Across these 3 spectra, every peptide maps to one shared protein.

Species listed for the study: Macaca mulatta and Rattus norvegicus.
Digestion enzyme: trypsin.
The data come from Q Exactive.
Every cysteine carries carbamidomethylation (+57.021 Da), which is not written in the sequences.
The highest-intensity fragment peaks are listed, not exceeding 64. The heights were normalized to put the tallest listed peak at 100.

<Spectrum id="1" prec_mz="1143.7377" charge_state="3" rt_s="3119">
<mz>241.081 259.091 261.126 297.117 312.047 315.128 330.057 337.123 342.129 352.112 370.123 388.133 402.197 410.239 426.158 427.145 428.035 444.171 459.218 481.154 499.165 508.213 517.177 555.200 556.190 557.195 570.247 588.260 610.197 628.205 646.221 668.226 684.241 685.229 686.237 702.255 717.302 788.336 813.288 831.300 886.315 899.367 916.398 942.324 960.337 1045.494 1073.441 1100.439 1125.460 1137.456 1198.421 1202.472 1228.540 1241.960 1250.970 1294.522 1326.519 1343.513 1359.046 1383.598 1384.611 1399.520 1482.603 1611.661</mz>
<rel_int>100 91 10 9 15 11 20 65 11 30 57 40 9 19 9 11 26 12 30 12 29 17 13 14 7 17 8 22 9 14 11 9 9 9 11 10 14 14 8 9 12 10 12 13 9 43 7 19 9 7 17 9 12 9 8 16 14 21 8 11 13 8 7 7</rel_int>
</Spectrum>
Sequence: EEEEEGQEEEEEEDEGVKS(+79.97)DQAEEGGS(+79.97)EK (prob. 99%)
Assignments: {"b2-H2O": 241.081, "b2": 259.091, "internal EGQ-H2O": 297.117, "internal EGQ": 315.128, "b3-H2O": 370.123, "b3": 388.133, "y4-H3PO4": 402.197, "internal EEGQ": 444.171, "y5-H3PO4": 459.218, "b4-H2O": 499.165, "b4": 517.177, "y5": 557.195, "y6-H3PO4": 588.260, "b5-H2O": 628.205, "b5": 646.221, "y6-H2O": 668.226, "b6-H2O": 685.229, "y6": 686.237, "y7-H3PO4": 717.302, "y8-H3PO4": 788.336, "b7-H2O": 813.288, "b7": 831.300, "y8": 886.315, "y9-H3PO4": 916.398, "b8-H2O": 942.324, "b8": 960.337, "y11-H3PO4": 1198.421, "y22-H3PO4++": 1250.970, "y12-H3PO4": 1326.519, "y24-H3PO4++": 1343.513, "y14-H3PO4": 1482.603, "y15-H3PO4": 1611.661}

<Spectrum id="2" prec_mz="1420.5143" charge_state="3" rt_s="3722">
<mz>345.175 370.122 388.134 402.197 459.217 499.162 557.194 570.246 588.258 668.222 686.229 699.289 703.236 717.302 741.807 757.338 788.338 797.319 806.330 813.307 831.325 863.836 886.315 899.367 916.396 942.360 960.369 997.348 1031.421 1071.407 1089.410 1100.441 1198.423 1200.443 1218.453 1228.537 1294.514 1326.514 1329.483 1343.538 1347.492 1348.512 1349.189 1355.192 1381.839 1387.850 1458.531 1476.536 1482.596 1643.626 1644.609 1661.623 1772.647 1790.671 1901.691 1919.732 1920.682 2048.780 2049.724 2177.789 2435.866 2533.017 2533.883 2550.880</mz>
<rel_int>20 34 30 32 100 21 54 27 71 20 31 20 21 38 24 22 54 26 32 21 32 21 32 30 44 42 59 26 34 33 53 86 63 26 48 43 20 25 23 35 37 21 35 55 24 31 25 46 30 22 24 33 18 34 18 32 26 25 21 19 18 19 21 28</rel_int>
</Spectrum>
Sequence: EEEEGEKEEEEEGQEEEEEEDEGVKS(+79.97)DQAEEGGS(+79.97)EK (prob. 99%)
Assignments: {"y3-H3PO4": 345.175, "b3-H2O": 370.122, "b3": 388.134, "y4-H3PO4": 402.197, "y5-H3PO4": 459.217, "b4-H2O": 499.162, "y5": 557.194, "y6-H3PO4": 588.258, "y6-H2O": 668.222, "y6": 686.229, "b6": 703.236, "y7-H3PO4": 717.302, "y14-H3PO4++": 741.807, "y8-H3PO4": 788.338, "y15-H3PO4++": 806.330, "b7-H2O": 813.307, "b7": 831.325, "y16-H3PO4++": 863.836, "y8": 886.315, "y9-H3PO4": 916.396, "b8-H2O": 942.360, "b8": 960.369, "y9-NH3": 997.348, "y10-H3PO4": 1031.421, "b9-H2O": 1071.407, "b9": 1089.410, "y11-H3PO4": 1198.423, "b10-H2O": 1200.443, "b10": 1218.453, "y12-H3PO4": 1326.514, "b11-H2O": 1329.483, "b11": 1347.492, "parent-H3PO4+++": 1387.850, "b12-H2O": 1458.531, "b12": 1476.536, "y14-H3PO4": 1482.596, "b14-H2O": 1643.626, "b14-NH3": 1644.609, "b14": 1661.623, "b15-H2O": 1772.647, "b15": 1790.671, "b16-H2O": 1901.691, "b16": 1919.732, "b17": 2048.780, "b18": 2177.789, "b20": 2435.866, "b21-NH3": 2533.883, "b21": 2550.880}

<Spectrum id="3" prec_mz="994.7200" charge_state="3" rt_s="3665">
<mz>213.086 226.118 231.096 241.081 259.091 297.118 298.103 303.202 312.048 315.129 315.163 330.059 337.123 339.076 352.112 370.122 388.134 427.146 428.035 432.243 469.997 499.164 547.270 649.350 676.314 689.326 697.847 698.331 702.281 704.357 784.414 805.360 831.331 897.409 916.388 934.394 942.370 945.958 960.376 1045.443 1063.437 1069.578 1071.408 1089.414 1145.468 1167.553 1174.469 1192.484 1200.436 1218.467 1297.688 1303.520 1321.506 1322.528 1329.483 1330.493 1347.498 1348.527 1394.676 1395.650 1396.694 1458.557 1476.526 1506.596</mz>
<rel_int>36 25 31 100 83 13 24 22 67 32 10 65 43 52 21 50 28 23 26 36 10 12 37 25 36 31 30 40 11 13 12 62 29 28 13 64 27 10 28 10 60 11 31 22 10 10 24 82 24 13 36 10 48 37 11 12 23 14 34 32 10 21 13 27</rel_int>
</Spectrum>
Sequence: EEEEGEKEEEEEGQEEEEEEDEGVK (prob. 99%)
Assignments: {"a2": 231.096, "b2-H2O": 241.081, "b2": 259.091, "internal EGQ-H2O": 297.118, "y3": 303.202, "internal EGQ": 315.129, "internal GEK": 315.163, "b3-H2O": 370.122, "b3": 388.134, "y4": 432.243, "b4-H2O": 499.164, "y5": 547.270, "y6": 676.314, "y7": 805.360, "b7": 831.331, "y8-H2O": 916.388, "y8": 934.394, "b8-H2O": 942.370, "b8": 960.376, "y9": 1063.437, "b9-H2O": 1071.408, "b9": 1089.414, "y10-H2O": 1174.469, "y10": 1192.484, "b10-H2O": 1200.436, "b10": 1218.467, "y11-H2O": 1303.520, "y11": 1321.506, "b11-H2O": 1329.483, "b11-H2O 13C": 1330.493, "b11": 1347.498, "b12": 1476.526, "y13": 1506.596}

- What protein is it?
  Neurofilament medium polypeptide (Nefm, P12839, Rattus norvegicus).

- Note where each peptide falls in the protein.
  EEEEGEKEEEEEGQEEEEEEDEGVK (512-536), EEEEGEKEEEEEGQEEEEEEDEGVKSDQAEEGGSEK (512-547), EEEEEGQEEEEEEDEGVKSDQAEEGGSEK (519-547).

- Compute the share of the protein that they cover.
  36/846 residues (4%).